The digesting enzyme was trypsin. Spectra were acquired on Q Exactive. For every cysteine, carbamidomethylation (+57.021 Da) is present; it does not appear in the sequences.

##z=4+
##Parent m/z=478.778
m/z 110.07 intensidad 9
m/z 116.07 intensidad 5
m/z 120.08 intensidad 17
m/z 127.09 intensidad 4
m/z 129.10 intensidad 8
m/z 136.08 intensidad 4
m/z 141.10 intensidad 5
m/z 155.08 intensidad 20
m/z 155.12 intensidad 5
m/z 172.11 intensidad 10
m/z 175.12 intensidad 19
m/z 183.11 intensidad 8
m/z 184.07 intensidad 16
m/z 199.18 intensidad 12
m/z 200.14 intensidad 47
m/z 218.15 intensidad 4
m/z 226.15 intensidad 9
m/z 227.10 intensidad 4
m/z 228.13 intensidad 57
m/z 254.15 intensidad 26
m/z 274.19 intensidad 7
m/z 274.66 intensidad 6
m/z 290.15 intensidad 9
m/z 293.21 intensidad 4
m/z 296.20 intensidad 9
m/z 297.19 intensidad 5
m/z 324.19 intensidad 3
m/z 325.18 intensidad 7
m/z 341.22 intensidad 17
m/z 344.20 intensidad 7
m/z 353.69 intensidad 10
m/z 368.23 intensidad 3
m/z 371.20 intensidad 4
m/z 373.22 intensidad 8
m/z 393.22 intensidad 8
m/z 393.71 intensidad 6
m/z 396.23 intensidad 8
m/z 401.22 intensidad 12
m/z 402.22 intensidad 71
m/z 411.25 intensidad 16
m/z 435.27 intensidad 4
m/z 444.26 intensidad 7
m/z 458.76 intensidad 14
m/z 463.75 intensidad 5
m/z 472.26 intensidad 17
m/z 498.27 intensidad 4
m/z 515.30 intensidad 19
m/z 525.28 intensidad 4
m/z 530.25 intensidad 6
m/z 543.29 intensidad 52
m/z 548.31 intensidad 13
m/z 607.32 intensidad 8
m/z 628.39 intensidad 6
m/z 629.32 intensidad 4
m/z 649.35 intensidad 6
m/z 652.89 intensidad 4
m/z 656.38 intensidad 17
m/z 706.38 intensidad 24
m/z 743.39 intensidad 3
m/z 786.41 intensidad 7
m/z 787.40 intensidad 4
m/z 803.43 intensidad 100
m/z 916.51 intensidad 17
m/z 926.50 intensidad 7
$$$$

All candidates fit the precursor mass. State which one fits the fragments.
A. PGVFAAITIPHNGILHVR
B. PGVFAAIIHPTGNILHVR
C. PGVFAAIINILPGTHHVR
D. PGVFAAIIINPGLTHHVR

C
Looking at matched b and y ions, we get 9 for A, 9 for B, 20 for C and 16 for D.

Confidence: almost certain, 99%
Fragment assignments:
ion	m/z
y7	803.43
y7(2+)	402.22
int IN	228.13
b6	543.29
int IN-CO	200.14
b3	254.15
y6	706.38
b2	155.08
y9(2+)	515.30
y1	175.12
y8	916.51
int IIN	341.22
imm(F)	120.08
b5	472.26
b7	656.38
y3	411.25
y8(2+)	458.76
y4	548.31
b4	401.22
y6(2+)	353.69
a3	226.15
int FAA	290.15
imm(H)	110.07
y7-H2O(2+)	393.22
a4	373.22
y5(2+)	325.18
a5	444.26
y2	274.19
y7-NH3	786.41
y4(2+)	274.66
int PGTHH	530.25
y5	649.35
a7	628.39
a2	127.09
int PGTHHV	629.32
b6-H2O	525.28